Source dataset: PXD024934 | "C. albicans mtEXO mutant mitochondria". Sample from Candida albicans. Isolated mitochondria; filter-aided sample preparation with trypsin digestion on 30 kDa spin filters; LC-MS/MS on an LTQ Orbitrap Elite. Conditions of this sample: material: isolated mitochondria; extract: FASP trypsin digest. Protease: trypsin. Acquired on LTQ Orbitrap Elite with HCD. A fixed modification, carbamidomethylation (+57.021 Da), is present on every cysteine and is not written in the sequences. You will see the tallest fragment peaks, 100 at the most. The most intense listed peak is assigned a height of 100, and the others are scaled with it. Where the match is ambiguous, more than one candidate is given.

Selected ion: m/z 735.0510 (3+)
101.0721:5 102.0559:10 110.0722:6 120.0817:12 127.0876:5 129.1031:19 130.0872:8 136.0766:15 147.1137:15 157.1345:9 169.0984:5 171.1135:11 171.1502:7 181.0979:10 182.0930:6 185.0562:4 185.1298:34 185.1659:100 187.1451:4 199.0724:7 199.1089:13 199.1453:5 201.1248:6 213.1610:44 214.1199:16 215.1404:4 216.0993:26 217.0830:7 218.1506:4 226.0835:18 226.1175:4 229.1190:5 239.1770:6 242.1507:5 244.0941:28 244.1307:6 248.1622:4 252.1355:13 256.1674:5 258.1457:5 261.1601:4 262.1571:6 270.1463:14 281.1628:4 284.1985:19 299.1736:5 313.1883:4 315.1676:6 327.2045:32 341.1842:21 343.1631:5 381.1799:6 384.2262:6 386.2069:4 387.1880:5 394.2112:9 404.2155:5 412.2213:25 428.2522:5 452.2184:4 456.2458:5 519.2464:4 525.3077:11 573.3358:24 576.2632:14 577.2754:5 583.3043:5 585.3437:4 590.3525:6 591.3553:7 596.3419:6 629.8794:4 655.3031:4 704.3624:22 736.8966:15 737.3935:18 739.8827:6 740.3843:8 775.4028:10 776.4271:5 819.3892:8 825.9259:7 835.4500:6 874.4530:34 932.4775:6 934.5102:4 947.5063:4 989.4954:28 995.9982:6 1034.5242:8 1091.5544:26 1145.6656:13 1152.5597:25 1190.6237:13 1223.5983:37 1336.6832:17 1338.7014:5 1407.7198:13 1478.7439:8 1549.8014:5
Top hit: IVNEPTAAAIAYGLDKGDQEK (near certain)
Modifications: none
Formula: C96H155N25O34
Share of listed intensity explained: 70%
Protein match: Endoplasmic reticulum chaperone BIP (KAR2, A0A1D8PG96)
Organism: Candida albicans
Precursor neutral mass: 2202.131 Da
Ion assignments: 101.0721 [imm(Q)] | 102.0559 [imm(E)] | 129.1031 [y1-H2O] | 130.0872 [y1-NH3] | 136.0766 [imm(Y)] | 147.1137 [y1] | 157.1345 [int AI-CO] | 171.1135 [int GL] | 181.0979 [int PT-H2O] | 185.1298 [int AI] | 185.1659 [a2] | 199.1089 [int PT] | 201.1248 [int LD-CO] | 213.1610 [b2] | 214.1199 [int VN] | 216.0993 [int NE-CO] | 226.0835 [int NE-H2O] | 229.1190 [int LD] | 244.0941 [int NE] | 244.1307 [int DK] | 252.1355 [int PTA-H2O] | 256.1674 [int AAI] | 258.1457 [y2-H2O] | 270.1463 [int PTA] | 315.1676 [int TAAA] | 327.2045 [b3] | 341.1842 [int PTAA] | 343.1631 [int VNE] | 386.2069 [y3-H2O] | 387.1880 [y3-NH3] | 404.2155 [y3] | 412.2213 [int PTAAA] | 428.2522 [a4] | 456.2458 [b4] | 519.2464 [y4] | 525.3077 [int PTAAAI] | 576.2632 [y5] | 704.3624 [y6] | 739.8827 [y14++] | 740.3843 [y14++ isotope] | 775.4028 [y15++] | 819.3892 [y7] | 825.9259 [y16++] | 874.4530 [y17++] | 932.4775 [y8] | 989.4954 [y9] | 995.9982 [y19++] | 1152.5597 [y10] | 1223.5983 [y11] | 1336.6832 [y12] | 1407.7198 [y13] | 1549.8014 [y15]